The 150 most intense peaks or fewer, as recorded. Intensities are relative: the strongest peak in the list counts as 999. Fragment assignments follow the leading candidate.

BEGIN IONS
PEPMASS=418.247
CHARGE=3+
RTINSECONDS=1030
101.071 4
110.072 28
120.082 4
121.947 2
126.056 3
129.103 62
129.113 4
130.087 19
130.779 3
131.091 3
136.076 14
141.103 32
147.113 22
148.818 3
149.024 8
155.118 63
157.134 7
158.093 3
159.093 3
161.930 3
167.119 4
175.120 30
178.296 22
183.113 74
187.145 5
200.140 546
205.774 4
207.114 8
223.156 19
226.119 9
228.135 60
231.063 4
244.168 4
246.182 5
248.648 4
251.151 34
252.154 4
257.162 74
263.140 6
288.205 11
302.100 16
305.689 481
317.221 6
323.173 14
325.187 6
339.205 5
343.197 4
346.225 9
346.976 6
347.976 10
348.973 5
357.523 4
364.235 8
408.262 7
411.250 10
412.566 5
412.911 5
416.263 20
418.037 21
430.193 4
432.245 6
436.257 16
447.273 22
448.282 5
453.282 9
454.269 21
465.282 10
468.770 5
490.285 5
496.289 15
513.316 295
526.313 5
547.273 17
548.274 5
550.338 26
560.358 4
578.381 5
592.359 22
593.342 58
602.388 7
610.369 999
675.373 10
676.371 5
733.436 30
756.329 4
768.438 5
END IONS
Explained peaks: 110.072 -> immonium H | 129.103 -> y1-H2O | 130.087 -> y1-NH3 | 131.091 -> y1-NH3 M+1 | 147.113 -> y1 | 223.156 -> a2 | 246.182 -> y2 | 251.151 -> b2 | 252.154 -> b2 M+1 | 317.221 -> y3 | 346.225 -> b3-H2O | 364.235 -> b3 | 411.250 -> b7^2 | 432.245 -> y4 | 447.273 -> b4-H2O | 465.282 -> b4 | 547.273 -> y5 | 548.274 -> y5 M+1 | 560.358 -> b5-H2O | 675.373 -> y6 | 676.371 -> y6 M+1
Likeliest peptide: HLLTLKDDAVK
Confidence: good, 90%
PTMs: none
Molecular formula: C56H97N15O17
Share of listed intensity explained: 9%
Bonds covered: 9 of 10
From protein: Something about silencing protein 10 (UTP3, Q9NQZ2)
Neutral mass: 1251.719 Da

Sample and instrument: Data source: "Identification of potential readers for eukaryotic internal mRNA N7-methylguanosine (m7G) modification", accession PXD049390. The sample was obtained from Homo sapiens. Protein cleavage by trypsin. Instrument = Orbitrap Fusion Lumos.